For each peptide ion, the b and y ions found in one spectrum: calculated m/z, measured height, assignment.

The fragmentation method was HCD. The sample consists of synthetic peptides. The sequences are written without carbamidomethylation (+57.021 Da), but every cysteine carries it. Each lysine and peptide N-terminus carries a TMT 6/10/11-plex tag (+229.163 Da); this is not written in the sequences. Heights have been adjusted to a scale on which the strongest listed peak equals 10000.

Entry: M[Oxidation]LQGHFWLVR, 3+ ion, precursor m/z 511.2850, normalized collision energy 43
175.119|7500 (y1); 274.187|1750 (y2); 377.206|3750 (b1); 387.271|3999 (y3); 406.718|750 (b5++);
429.243|750 (y6++); 490.290|2250 (b2); 573.351|9751 (y4); 618.348|1750 (b3); 675.370|2000 (b4);
720.419|10000 (y5); 812.429|250 (b5); 857.478|1000 (y6); 914.500|1250 (y7); 1042.558|250 (y8)

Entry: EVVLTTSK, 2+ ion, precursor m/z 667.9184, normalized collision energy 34
359.213|7998 (b1); 376.276|8501 (y1); 458.281|7998 (b2); 463.308|3401 (y2); 557.350|10000 (b3);
564.355|3899 (y3); 665.403|8398 (y4); 670.434|6899 (b4); 771.481|3601 (b5); 778.487|8101 (y5);
872.529|1700 (b6); 877.556|5898 (y6); 976.624|4399 (y7)

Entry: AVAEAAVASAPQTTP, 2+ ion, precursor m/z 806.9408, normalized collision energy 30
116.071|1346 (y1); 217.118|1538 (y2); 301.207|385 (b1); 318.166|192 (y3); 400.276|961 (b2);
446.225|192 (y4); 471.313|769 (b3); 543.277|4231 (y5); 600.355|2115 (b4); 671.393|3076 (b5);
742.430|10000 (b6); 841.498|10000 (b7); 912.535|9229 (b8); 999.567|6348 (b9); 1070.604|5000 (b10);
1295.716|577 (b12)

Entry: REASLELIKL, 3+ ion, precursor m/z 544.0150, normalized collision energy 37
337.195|1765 (b4++); 393.737|1765 (b5++); 458.258|8823 (b6++); 489.360|10000 (y2); 514.801|4119 (b7++);
571.343|1177 (b8++); 602.444|5293 (y3); 673.383|588 (b4); 715.528|2942 (y4); 844.570|1177 (y5);
915.510|2942 (b6); 1028.594|1177 (b7)